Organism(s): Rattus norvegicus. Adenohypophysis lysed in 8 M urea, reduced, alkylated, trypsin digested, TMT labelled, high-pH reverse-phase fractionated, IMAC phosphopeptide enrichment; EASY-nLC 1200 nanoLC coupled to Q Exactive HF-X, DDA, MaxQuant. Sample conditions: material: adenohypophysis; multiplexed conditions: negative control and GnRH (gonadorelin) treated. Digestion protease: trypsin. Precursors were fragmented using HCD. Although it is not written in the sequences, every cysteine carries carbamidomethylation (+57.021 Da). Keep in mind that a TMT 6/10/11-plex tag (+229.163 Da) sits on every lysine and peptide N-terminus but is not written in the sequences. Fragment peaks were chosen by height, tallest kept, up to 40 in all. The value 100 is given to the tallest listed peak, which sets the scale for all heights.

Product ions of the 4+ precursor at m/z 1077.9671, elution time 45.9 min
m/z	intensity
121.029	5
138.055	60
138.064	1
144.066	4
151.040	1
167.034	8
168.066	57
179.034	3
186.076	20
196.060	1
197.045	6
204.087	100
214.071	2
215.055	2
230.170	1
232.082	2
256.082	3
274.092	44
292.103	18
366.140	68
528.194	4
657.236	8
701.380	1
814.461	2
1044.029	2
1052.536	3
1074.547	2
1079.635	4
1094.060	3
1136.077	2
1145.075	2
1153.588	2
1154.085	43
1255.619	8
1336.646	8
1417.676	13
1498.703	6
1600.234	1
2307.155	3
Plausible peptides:
1. GTAGNALMEGASQLVGEN[Glycan:HexNAc4Hex5NeuAc2]R	90%
Modifications: an N-glycan of composition HexNAc4Hex5NeuAc2 on N18
Chemical formula: C167[13C]4H283N32[15N]O92S
Cleavages seen: 4 of 18
Order not shown by the fragments: G1-A6, M8-E9, G10-Q13, L14-R19
Interpreted peaks:
701.380 → b6
814.461 → b7
1074.547 → b9
1417.676 → b13
138.055 → ox HexNAc fragment
144.066 → ox HexNAc fragment
168.066 → ox HexNAc-2H2O
186.076 → ox HexNAc-H2O
204.087 → ox HexNAc
274.092 → ox NeuAc-H2O
292.103 → ox NeuAc
366.140 → ox HexHexNAc
528.194 → ox Hex2HexNAc
657.236 → ox HexHexNAcNeuAc
1052.536 → Y0++
1154.085 → Y1++
1255.619 → Y2++
1336.646 → Y3++
1498.703 → Y5++
2307.155 → Y1
230.170 → intact tag